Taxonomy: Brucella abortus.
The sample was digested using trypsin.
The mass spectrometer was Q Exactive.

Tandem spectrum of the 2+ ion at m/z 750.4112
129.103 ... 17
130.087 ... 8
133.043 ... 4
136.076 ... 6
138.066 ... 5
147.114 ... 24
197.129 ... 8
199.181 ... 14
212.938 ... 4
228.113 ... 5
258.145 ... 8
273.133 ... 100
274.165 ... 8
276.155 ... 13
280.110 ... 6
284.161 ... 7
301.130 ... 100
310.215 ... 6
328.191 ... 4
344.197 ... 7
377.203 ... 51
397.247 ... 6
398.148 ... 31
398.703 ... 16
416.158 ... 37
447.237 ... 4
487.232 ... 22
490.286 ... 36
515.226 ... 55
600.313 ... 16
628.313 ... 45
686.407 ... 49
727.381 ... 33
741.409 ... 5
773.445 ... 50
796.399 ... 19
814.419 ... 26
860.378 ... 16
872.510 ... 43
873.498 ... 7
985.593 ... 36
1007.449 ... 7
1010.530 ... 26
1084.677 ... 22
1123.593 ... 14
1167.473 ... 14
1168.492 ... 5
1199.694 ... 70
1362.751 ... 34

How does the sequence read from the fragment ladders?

Charge 2+ and m/z 750.4112 put the neutral mass of the precursor at 1498.808 Da.

y series, read from the C-terminus, beginning at water plus a proton (19.018):
y1 147.114: +128.096 = K
y2 276.155: +129.041 = E
y3 377.203: +101.048 = T
y4 490.286: +113.083 = L/I
y6 686.407: +196.121 = possibly P + V (order not shown)
y7 773.445: +87.038 = S
y8 872.510: +99.065 = V
y9 985.593: +113.083 = L/I
y10 1084.677: +99.084 = V
y11 1199.694: +115.017 = D
y12 1362.751: +163.057 = Y
Taking the last y ion from MH+ leaves 137.06 = H

Starting from a proton (1.007), the b series reads from the N-terminus:
b2 301.130: +300.123 = possibly H + Y, or N + W (order not shown)
b3 416.158: +115.028 = D
b4 515.226: +99.068 = V
b5 628.313: +113.087 = L/I
b6 727.381: +99.068 = V
b7 814.419: +87.038 = S
b9 1010.530: +196.111 = possibly P + V (order not shown)

The steps fix HYDVLVS(196.111 Da)LTEK, where a mass stands for residues that they leave open. I and L are not distinguished.

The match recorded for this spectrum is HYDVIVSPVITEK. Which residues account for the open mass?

196.111 Da is PV, whose residues add up to 196.121.
Peptide mass: 1498.803 Da (calculated).

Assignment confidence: confident
Matched peaks:
b(2): 301.130
a(2): 273.133
y(11): 1199.694
b(4): 515.226
y(3): 377.203
y(7): 773.445
y(6): 686.407
b(5): 628.313
y(8): 872.510
b(3): 416.158
y(9): 985.593
y(4): 490.286
y(12): 1362.751
b(6): 727.381
b(3)-H2O: 398.148
b(9): 1010.530
b(7): 814.419
y(1): 147.114
y(10): 1084.677
a(4): 487.232
b(7)-H2O: 796.399
y(1)-H2O: 129.103
a(5): 600.313
b(7)-H2O²⁺: 398.703
y(2): 276.155
internal PV: 197.129
y(1)-NH3: 130.087
y(2)-H2O: 258.145
internal VSP: 284.161
internal PVI: 310.215
immonium Y: 136.076
internal IVSP: 397.247
precursor-H2O²⁺: 741.409
b(8)-H2O²⁺: 447.237